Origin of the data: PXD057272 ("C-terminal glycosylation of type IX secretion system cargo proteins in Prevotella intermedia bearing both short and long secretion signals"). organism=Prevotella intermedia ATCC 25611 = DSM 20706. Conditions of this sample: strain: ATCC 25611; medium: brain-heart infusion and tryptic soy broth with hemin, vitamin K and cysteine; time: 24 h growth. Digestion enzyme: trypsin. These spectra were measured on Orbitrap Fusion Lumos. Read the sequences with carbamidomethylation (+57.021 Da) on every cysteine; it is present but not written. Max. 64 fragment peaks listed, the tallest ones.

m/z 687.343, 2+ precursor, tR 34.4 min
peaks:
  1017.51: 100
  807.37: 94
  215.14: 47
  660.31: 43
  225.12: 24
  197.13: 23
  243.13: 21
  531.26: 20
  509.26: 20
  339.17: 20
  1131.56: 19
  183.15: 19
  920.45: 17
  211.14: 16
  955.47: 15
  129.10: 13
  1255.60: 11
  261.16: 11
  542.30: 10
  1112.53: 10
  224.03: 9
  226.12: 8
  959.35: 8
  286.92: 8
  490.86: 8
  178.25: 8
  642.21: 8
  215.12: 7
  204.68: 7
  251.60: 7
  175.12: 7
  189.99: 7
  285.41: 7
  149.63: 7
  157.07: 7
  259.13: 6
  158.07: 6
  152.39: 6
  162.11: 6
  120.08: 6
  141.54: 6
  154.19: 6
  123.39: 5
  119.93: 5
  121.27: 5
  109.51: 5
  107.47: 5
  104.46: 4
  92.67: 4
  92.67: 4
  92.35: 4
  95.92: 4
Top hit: EINPLFENNQR
Est. probability: 99%
PTMs: none | Molecular formula: C59H92N18O20 | Monoisotopic mass: 1372.6735 Da | Share of listed intensity explained: 63% | Precursor neutral mass: 1372.671 Da | Stretches of unproven order: E1-I2, N8-Q10
Annotation: 175.12 [y1] | 531.26 [y4] | 660.31 [y5] | 807.37 [y6] | 920.45 [y7] | 1017.51 [y8] | 509.26 [y8^2] | 1131.56 [y9] | 243.13 [b2] | 225.12 [b2-H2O] | 339.17 [b3-H2O] | 215.14 [a2] | 183.15 [internal PL-CO] | 211.14 [internal PL] | 120.08 [immonium F]